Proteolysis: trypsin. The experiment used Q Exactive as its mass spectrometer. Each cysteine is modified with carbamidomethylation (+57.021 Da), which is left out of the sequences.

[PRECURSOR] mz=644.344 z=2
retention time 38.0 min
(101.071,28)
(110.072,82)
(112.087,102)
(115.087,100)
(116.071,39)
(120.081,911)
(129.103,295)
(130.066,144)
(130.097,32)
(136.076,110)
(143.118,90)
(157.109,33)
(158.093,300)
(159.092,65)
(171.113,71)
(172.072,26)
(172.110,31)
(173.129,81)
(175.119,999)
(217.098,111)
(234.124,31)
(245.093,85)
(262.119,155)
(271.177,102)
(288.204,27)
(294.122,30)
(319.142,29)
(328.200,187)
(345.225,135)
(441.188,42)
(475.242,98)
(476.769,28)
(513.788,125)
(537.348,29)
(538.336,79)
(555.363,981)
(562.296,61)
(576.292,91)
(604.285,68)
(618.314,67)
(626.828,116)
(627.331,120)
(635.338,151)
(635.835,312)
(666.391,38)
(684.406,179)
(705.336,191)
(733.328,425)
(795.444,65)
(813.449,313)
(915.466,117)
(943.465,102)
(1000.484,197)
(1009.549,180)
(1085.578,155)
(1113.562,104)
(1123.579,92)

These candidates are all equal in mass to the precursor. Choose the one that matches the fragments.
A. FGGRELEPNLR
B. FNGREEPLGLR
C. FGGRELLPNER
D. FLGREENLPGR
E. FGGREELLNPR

B.

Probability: 0.99
Ion assignments:
112.087	imm R-NH3
120.081	imm F
143.118	LG-CO internal
157.109	y_1-H2O
158.093	y_1-NH3
171.113	LG internal
172.072	NG internal
175.119	y_1
234.124	a_2
245.093	b_2-NH3
262.119	b_2
271.177	y_2-NH3
288.204	y_2
319.142	b_3
328.200	y_3-NH3
345.225	y_3
475.242	b_4
476.769	y_8-NH3^2+
513.788	y_9^2+
538.336	y_5-NH3
555.363	y_5
562.296	y_10-NH3^2+
576.292	a_5
604.285	b_5
635.338	precursor-H2O^2+
635.835	precursor-NH3^2+
666.391	y_6-H2O
684.406	y_6
705.336	a_6
733.328	b_6
795.444	y_7-H2O
813.449	y_7
915.466	a_8
943.465	b_8
1000.484	b_9
1009.549	y_9-NH3
1085.578	a_10
1113.562	b_10
1123.579	y_10-NH3